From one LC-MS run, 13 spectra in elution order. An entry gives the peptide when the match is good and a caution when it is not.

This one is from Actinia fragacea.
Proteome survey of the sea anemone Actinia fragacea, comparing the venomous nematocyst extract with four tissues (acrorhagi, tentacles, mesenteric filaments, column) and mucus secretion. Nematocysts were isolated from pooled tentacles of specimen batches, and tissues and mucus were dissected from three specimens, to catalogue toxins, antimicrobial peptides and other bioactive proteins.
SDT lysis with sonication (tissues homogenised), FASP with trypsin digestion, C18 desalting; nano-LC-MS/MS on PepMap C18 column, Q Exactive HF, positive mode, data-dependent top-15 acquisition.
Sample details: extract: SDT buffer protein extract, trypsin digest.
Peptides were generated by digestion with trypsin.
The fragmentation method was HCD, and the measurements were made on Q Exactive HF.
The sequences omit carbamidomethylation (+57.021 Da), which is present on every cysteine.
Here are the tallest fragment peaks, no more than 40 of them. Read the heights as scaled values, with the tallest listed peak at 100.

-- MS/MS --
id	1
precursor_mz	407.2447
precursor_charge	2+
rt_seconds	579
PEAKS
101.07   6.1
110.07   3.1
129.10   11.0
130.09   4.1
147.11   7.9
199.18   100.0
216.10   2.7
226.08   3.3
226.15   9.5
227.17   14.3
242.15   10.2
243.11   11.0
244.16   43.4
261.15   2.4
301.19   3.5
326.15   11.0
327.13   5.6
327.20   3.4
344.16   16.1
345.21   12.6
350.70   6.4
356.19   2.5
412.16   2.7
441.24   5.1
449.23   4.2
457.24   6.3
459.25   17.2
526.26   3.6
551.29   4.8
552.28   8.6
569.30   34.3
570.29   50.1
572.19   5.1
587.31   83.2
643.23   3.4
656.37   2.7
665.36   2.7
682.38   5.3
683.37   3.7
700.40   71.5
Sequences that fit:
  IIQNTPK, probability 98%
Intensity explained: 91%; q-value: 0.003; Order not fixed by the main ion series: none
Peak labels: {"199.18": "a2+", "587.31": "y5+", "700.40": "y6+", "570.29": "y5-NH3+", "244.16": "y2+", "569.30": "y5-H2O+", "459.25": "y4+", "344.16": "int(QNT)", "227.17": "b2+", "345.21": "y3+", "129.10": "y1-H2O+", "326.15": "int(QNT-H2O)", "243.11": "int(QN)", "242.15": "int(IQ)", "226.15": "y2-H2O+", "147.11": "y1+", "350.70": "y6++", "457.24": "int(IQNT)", "101.07": "immonium Q", "682.38": "y6-H2O+", "441.24": "y4-H2O+", "130.09": "y1-NH3+", "683.37": "y6-NH3+", "327.20": "y3-H2O+", "216.10": "int(NT)", "356.19": "int(IQN)"}

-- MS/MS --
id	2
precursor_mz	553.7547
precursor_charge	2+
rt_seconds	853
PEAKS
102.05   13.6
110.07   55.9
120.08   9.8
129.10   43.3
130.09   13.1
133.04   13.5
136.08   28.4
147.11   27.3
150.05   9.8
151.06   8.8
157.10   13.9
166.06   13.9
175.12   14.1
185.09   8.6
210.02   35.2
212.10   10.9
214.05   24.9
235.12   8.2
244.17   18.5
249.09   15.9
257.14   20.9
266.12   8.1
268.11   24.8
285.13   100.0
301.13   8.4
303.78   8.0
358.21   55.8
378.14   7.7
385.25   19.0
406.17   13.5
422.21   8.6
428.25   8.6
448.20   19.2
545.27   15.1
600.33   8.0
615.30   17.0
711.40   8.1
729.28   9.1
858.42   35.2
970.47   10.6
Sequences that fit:
  M(ox)TEENLEPK, probability 85%
Intensity explained: 24%; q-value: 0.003; Order not fixed by the main ion series: M1-T2, N5-E7
Peak labels: {"129.10": "y1-H2O+", "858.42": "y7+", "147.11": "y1+", "244.17": "y2+", "249.09": "b2+", "102.05": "immonium E", "130.09": "y1-NH3+", "185.09": "b2-CH4SO+", "600.33": "y5+", "378.14": "b3+"}

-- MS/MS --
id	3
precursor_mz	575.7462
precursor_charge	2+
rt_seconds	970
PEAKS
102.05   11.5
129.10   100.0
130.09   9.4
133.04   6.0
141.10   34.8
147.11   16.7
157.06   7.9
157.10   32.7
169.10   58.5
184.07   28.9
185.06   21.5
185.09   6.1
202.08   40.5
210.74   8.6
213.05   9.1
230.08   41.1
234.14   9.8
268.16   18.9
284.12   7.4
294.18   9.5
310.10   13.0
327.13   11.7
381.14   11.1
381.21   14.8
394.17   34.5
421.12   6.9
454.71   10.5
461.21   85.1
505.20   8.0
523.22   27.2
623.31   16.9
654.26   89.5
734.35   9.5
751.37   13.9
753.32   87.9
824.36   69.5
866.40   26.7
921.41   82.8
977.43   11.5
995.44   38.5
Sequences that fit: no peptide assigned

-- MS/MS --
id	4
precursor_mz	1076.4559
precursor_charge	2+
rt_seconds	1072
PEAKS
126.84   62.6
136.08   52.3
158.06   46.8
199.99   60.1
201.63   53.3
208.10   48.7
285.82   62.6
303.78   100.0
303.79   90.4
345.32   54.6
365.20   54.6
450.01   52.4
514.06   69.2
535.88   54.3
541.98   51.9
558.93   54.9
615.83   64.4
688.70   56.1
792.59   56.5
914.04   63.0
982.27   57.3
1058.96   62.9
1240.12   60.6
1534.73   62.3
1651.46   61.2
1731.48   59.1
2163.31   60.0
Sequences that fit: not identified

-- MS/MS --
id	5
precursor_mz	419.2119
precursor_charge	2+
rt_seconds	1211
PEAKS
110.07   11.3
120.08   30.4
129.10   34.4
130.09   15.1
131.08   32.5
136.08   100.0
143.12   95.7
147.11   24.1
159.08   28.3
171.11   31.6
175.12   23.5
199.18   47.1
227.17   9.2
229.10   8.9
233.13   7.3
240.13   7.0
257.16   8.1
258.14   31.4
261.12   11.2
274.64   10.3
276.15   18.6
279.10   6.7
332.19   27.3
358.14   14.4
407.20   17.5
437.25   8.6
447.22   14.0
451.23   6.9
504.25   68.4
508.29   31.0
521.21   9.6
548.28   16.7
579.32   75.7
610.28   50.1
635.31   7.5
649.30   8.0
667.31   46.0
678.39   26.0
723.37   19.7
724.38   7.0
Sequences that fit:
  AVYPMEK, probability 90%
Intensity explained: 52%; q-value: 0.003; Order not fixed by the main ion series: A1-V2
Peak labels: {"136.08": "immonium Y", "143.12": "a2+", "504.25": "y4+", "667.31": "y5+", "129.10": "y1-H2O+", "171.11": "b2+", "258.14": "y2-H2O+", "147.11": "y1+", "276.15": "y2+", "407.20": "y3+", "130.09": "y1-NH3+", "358.14": "int(PME)", "261.12": "int(YP)", "521.21": "int(YPME)", "229.10": "int(PM)", "649.30": "y5-H2O+", "233.13": "int(YP-CO)"}

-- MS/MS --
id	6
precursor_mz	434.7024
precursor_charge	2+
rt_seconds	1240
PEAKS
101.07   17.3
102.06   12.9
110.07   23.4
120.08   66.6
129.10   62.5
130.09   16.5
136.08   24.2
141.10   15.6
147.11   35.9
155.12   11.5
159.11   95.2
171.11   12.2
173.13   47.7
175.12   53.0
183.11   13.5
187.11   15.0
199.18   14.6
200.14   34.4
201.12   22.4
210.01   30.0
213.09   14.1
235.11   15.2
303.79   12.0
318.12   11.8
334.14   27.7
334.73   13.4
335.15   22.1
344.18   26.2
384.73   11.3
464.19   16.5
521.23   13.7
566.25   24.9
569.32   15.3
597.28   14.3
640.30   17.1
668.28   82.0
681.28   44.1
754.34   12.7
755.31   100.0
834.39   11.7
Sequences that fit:
  ISGFCER, probability 50%
Peak labels: {"755.31": "y6+", "668.28": "y5+", "120.08": "immonium F", "175.12": "y1+", "173.13": "a2+", "201.12": "b2+", "464.19": "y3+", "183.11": "b2-H2O+", "102.06": "immonium E"}

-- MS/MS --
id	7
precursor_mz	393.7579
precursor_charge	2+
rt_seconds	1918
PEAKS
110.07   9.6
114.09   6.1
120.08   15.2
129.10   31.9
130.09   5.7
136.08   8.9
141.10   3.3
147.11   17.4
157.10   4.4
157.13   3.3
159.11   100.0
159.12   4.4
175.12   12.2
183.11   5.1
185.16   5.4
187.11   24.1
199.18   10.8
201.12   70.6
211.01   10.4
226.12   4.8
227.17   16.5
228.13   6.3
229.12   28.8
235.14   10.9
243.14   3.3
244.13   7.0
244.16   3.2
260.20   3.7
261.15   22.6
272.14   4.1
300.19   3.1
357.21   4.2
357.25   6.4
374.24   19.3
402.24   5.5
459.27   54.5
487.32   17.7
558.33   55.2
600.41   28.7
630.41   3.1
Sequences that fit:
  SVLLLNK, probability 85%
Intensity explained: 44%; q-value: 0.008; Order not fixed by the main ion series: S1-V2
Peak labels: {"159.11": "a2+", "129.10": "y1-H2O+", "600.41": "y5+", "187.11": "b2+", "261.15": "y2+", "374.24": "y3+", "487.32": "y4+", "147.11": "y1+", "244.13": "y2-NH3+", "130.09": "y1-NH3+", "357.21": "y3-NH3+", "243.14": "y2-H2O+", "244.16": "y4++", "300.19": "b3+"}

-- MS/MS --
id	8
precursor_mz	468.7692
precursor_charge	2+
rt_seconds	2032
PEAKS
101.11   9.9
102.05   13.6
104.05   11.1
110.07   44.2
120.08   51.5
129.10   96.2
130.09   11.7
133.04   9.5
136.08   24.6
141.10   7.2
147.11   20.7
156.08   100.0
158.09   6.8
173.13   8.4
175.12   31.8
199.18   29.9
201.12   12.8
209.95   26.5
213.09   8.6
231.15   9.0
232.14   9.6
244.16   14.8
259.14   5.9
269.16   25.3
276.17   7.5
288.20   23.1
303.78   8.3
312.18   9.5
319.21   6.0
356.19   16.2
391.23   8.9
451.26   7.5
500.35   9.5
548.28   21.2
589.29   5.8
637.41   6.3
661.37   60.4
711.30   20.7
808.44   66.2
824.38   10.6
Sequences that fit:
  KFLMELR, probability 95%
Intensity explained: 35%; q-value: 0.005; Order not fixed by the main ion series: M4-E5
Peak labels: {"808.44": "y6+", "661.37": "y5+", "120.08": "immonium F", "175.12": "y1+", "288.20": "y2+", "548.28": "y4+", "102.05": "immonium E", "104.05": "immonium M", "101.11": "a1+", "276.17": "b2+", "158.09": "y1-NH3+", "259.14": "b2-NH3+"}

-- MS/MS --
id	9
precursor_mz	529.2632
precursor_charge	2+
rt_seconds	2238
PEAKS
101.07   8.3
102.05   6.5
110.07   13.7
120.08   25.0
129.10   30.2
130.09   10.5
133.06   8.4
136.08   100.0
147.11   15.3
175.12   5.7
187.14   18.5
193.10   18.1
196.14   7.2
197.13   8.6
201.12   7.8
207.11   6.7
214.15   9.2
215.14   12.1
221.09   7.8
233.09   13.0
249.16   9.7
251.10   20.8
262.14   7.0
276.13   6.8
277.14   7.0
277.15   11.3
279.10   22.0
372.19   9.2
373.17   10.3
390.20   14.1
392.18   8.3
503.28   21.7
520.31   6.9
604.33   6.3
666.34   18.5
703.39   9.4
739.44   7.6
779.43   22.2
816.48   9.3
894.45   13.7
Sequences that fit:
  YIDYLENK, probability 90%
Intensity explained: 56%; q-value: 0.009; Order not fixed by the main ion series: E6-N7
Peak labels: {"136.08": "immonium Y", "129.10": "y1-H2O+", "279.10": "int(DY)", "503.28": "y4+", "251.10": "int(DY-CO)", "666.34": "y5+", "147.11": "y1+", "390.20": "y3+", "894.45": "y7+", "277.15": "b2+", "130.09": "y1-NH3+", "373.17": "y3-NH3+", "249.16": "a2+", "372.19": "y3-H2O+", "392.18": "b3+", "102.05": "immonium E"}

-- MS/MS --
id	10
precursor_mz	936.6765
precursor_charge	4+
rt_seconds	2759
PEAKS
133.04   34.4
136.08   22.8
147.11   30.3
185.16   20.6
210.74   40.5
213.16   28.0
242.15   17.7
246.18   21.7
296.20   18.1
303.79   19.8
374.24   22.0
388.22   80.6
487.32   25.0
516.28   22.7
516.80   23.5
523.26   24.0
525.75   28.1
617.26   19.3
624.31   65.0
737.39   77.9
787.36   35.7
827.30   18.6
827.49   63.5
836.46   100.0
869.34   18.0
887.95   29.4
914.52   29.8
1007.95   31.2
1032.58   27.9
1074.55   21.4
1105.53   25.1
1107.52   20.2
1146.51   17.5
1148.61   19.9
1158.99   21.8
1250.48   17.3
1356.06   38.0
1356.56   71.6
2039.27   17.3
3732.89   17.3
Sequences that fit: unassigned

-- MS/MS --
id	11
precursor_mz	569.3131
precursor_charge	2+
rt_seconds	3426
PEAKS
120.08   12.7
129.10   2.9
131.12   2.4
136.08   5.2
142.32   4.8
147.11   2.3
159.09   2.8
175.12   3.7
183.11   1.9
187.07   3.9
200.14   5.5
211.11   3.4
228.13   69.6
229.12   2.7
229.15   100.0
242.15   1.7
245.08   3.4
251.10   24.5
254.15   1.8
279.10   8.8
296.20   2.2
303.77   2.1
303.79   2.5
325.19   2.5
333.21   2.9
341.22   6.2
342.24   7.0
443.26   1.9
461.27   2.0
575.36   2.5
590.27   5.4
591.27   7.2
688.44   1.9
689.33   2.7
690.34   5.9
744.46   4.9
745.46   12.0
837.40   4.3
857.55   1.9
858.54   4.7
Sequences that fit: none found

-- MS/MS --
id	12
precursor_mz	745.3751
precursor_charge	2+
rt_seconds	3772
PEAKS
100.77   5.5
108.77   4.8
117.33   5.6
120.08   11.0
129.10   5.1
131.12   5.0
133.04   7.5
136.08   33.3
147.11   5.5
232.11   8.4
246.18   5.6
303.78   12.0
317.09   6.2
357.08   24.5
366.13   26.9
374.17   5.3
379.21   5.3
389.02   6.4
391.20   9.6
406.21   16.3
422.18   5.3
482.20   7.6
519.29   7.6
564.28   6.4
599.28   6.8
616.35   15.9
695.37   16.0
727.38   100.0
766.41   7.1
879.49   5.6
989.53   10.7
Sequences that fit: not identified

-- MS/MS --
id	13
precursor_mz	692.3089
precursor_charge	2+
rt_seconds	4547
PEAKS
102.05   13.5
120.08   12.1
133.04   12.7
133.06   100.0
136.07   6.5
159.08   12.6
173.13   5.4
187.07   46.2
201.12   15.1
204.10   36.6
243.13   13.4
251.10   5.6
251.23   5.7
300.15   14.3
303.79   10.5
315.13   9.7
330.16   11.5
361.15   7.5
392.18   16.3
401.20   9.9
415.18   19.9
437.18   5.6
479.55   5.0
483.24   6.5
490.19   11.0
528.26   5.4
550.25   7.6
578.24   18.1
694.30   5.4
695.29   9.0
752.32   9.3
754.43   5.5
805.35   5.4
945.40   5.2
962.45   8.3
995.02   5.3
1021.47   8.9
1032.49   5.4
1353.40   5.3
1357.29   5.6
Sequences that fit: no confident match